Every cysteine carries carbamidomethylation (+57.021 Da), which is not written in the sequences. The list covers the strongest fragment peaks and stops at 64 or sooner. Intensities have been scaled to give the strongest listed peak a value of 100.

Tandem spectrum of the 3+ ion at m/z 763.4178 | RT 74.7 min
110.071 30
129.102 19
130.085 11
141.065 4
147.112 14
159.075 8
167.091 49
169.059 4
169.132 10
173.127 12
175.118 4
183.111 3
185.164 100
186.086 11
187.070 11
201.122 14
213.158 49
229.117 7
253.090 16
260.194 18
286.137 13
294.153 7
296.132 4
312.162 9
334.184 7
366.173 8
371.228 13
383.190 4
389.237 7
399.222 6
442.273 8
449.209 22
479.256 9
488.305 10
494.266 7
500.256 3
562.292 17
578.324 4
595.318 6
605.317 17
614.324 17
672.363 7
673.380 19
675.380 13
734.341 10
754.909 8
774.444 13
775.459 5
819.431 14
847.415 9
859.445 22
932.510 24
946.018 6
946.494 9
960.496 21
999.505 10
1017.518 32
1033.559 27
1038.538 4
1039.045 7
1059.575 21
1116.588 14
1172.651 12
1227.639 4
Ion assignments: {"147.112": "y1", "260.194": "y2", "389.237": "y3", "488.305": "y4", "673.380": "y6", "859.445": "y8", "960.496": "y9", "1017.518": "y10", "1116.588": "y11", "1038.538": "y20²⁺", "213.158": "b2", "399.222": "b4", "946.494": "b9", "1059.575": "b10", "1172.651": "b11", "129.102": "y1-H2O", "130.085": "y1-NH3", "371.228": "y3-H2O", "999.505": "y10-H2O", "500.256": "y10-H2O²⁺", "185.164": "a2", "141.065": "internal-GT-H2O", "159.075": "internal-GT", "186.086": "internal-GQ", "187.070": "internal-AD", "201.122": "internal-DL-CO", "229.117": "internal-DL", "253.090": "internal-HD", "286.137": "internal-VAD", "334.184": "internal-PVH", "366.173": "internal-HDL", "383.190": "internal-ADVP", "449.209": "internal-PVHD", "479.256": "internal-HDLL", "562.292": "internal-PVHDL", "675.380": "internal-PVHDLL", "110.071": "imm. H", "1039.045": "y20²⁺ isotope"}
Ranked matches:
* IVADVPVHDLLVGTGEGQVELK (99%)
Modified residues: none | Chemical formula: C102H170N26O33 | Calculated mass: 2287.2424 Da | Precursor error: -4.7 ppm | Explained intensity: 68% | Protein: Integral membrane protein (SCO2196, Q9S2P0)

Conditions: The biological material was derived from Streptomyces coelicolor A3(2). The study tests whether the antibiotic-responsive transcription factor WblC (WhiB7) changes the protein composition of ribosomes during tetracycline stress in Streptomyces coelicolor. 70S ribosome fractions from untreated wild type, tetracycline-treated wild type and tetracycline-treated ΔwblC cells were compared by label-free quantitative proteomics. Conditions of this sample: strain: A3(2); material: 70S ribosome fraction; genotype: wild type; treatment: untreated. Protein digestion was performed with trypsin. Instrument: Q Exactive, HCD.